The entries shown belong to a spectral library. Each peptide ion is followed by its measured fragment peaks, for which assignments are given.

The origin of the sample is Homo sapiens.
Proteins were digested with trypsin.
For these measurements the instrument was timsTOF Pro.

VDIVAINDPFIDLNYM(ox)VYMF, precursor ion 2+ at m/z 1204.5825
267.119 33 internal-YM-CO
295.113 21 internal-YM
297.127 13 y2
328.189 30 b3
385.210 23
399.222 26 internal-DIVA
399.261 8 a4
410.177 29 internal-YM(ox)V
427.255 34 b4
460.190 21 y3
471.305 8
498.294 100 b5
512.310 13
513.267 12
559.258 10 y4
583.382 7 a6
611.376 87 b6
612.335 8
637.303 8
653.263 17
680.405 8
688.850 13
706.293 22 y5
725.422 26 b7
752.335 14
815.389 14
824.433 8
840.446 64 b8
852.440 9
869.357 15 y6
870.468 7
915.389 15
925.459 16
925.956 20
975.477 13
975.506 10
1084.563 19 b10
1180.621 10 b11-NH3
1197.650 37 b11
1313.675 8
Certainty: almost certain

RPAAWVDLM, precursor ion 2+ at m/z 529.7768
215.108 3
227.101 2
325.193 3
368.243 6 a4
396.237 13 b4
397.235 3
406.198 3
416.229 3
447.785 2
455.211 2
501.315 3
504.279 3
552.322 3
554.323 9 a5
565.305 2
579.332 4
582.316 32 b5
588.270 3
615.307 4
636.353 3
650.375 5
653.390 23 a6
678.398 3
681.386 10 b6
699.338 3
699.415 2
701.278 2
707.401 2
724.427 9
728.475 2
731.397 3
767.356 2
779.389 7 b7-NH3
796.411 100 b7
833.446 9
845.432 5
870.442 3
871.442 3
909.494 15 b8
958.479 6
Certainty: almost certain